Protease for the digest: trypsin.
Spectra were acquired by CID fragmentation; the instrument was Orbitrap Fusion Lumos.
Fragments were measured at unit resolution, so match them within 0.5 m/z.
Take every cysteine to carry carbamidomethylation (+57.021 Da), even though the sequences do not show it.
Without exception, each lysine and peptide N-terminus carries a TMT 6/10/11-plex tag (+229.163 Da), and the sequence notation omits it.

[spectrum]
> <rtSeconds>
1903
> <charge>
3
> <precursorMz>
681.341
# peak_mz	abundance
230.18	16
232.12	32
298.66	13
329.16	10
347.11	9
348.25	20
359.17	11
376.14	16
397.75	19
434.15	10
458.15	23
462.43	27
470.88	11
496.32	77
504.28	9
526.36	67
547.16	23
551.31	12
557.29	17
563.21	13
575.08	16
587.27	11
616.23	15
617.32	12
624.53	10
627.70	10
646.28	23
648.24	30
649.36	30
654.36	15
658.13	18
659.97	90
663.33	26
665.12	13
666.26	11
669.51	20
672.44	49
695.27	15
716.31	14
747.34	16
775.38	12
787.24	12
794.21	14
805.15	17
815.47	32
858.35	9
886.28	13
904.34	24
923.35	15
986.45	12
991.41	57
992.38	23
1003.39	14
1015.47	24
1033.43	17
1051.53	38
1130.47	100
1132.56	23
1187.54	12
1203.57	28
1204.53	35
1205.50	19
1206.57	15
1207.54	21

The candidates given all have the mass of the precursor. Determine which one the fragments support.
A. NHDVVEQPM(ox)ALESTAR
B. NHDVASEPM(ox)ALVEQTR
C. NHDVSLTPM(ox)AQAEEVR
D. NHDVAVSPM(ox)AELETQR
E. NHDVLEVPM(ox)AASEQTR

Choice A (NHDVVEQPM(ox)ALESTAR).

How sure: very high, 99%
Peak annotations: 347.11 (y3), 434.15 (y4), 563.21 (y5), 747.34 (y7), 991.41 (y9), 496.32 (y9++), 298.66 (b3++), 695.27 (b4), 348.25 (b4++), 397.75 (b5++), 923.35 (b6), 462.43 (b6++), 1051.53 (b7), 526.36 (b7++), 575.08 (b8++), 648.24 (b9++), 805.15 (b12++), 329.16 (y3-H2O), 1033.43 (b7-H2O), 992.38 (y9 M+1)